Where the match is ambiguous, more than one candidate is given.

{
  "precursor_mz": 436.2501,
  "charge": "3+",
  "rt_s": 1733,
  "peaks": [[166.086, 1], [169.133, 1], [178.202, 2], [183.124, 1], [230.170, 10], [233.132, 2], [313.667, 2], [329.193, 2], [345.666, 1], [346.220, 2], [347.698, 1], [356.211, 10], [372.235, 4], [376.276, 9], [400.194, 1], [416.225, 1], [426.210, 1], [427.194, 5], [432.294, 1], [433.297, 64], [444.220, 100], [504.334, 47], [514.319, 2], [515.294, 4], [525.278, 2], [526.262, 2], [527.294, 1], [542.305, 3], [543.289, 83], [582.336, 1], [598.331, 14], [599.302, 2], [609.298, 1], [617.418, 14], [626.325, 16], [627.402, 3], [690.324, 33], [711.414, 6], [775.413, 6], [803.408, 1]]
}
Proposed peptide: RATDVM[Oxidation]IAGK[TMT6plex]
Est. probability: 99%
PTMs: oxidation on M6 and a TMT 6/10/11-plex tag on K10; Molecular formula: C52[13C]4H100N15[15N]O17S; Intensity explained: 87%; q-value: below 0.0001; Measured neutral mass: 1305.728 Da
Matched peaks: 444.220 is b4+ | 543.289 is b5+ | 433.297 is y2+ | 504.334 is y3+ | 690.324 is b6+ | 626.325 is b6-CH4SO+ | 617.418 is y4+ | 230.170 is tag ion | 376.276 is y1+ | 775.413 is a7+ | 427.194 is b4-NH3+ | 515.294 is a5+ | 329.193 is b3+ | 526.262 is b5-NH3+ | 525.278 is b5-H2O+ | 803.408 is b7+ | 345.666 is b6++ | 416.225 is a4+ | 426.210 is b4-H2O+

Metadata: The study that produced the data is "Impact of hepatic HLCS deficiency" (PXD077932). The sample material stems from Mus musculus. Study of how liver-specific loss of the biotin ligase Hlcs, which removes all biotin-dependent carboxylation, changes the liver proteome. Livers of 24 h fasted Hlcs floxed mice injected with eGFP (control) or iCre virus were pooled in one TMT 10-plex set and fractionated into 24 fractions. Sample conditions: run type: fraction series; material: liver; genotype: Hlcs floxed; time: 24 h fasted; tmt mix: eGFP-injected control and iCre-injected Hlcs liver knockout; fraction: 24. Protease for the digest: trypsin. The fragmentation method was HCD, and the measurements were made on Orbitrap Fusion Lumos.